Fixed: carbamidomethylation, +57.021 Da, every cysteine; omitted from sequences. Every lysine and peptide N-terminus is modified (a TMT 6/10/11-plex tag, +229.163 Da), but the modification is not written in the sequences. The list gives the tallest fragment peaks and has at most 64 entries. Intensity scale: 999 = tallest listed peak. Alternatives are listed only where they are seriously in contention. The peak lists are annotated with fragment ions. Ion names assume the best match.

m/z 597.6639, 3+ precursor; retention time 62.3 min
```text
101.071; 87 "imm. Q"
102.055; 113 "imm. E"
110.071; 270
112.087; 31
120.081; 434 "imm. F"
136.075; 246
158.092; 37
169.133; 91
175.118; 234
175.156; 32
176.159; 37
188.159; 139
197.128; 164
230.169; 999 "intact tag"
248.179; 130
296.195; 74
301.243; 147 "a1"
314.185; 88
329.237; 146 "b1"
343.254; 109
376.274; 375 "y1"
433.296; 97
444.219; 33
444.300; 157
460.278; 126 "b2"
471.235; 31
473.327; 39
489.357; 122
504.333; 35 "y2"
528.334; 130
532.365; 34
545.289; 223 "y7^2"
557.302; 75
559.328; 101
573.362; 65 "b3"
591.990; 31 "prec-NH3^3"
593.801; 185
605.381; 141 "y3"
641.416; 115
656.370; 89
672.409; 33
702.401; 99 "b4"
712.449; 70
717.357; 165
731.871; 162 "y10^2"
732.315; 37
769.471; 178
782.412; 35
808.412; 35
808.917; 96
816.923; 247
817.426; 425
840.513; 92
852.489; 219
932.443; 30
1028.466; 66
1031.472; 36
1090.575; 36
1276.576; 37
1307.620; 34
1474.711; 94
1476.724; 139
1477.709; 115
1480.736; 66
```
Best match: VMLESFIDTQK and a sodium ion in place of a proton (+21.982 Da), position not fixed by the fragments (good)
Protein: DNA replication licensing factor MCM2 (MCM2, P49736); Measured neutral mass: 1789.970 Da

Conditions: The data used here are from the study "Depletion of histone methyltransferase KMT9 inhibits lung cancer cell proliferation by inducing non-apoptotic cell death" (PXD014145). Sample species: Homo sapiens. Enzyme: trypsin. MS2 spectra: HCD, acquired on Q Exactive.